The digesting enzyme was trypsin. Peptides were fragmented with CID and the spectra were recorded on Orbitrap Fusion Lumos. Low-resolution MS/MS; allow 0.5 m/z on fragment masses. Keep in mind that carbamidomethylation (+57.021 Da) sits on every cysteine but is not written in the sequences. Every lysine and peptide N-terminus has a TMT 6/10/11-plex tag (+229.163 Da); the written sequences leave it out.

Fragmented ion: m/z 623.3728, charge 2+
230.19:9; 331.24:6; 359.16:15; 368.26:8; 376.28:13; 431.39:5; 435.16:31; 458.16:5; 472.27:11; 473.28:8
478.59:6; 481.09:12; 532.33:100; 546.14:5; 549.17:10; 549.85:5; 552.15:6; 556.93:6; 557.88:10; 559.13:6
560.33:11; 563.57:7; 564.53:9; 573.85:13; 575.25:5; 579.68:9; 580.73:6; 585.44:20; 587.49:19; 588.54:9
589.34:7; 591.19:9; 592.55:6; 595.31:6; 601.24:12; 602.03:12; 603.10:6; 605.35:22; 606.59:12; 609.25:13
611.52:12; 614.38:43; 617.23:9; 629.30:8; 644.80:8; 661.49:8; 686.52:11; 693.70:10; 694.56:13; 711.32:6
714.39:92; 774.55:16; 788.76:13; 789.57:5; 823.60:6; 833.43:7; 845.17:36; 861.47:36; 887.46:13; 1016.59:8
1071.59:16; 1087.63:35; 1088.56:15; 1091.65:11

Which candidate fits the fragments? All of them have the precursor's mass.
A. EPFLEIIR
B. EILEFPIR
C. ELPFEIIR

Which one? B, EILEFPIR. Counting the matched b and y ions gives 5 for A, 11 for B and 6 for C.

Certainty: confident, 99%
Fragment ions:
ion	m/z
y4	532.33
b4	714.39
p-H2O^2	614.38
b5	861.47
b3	585.44
b7	1071.59
y6	774.55
b1	359.16
y7	887.46
b2	472.27
y3-NH3	368.26
y5	661.49
a5	833.43
a1	331.24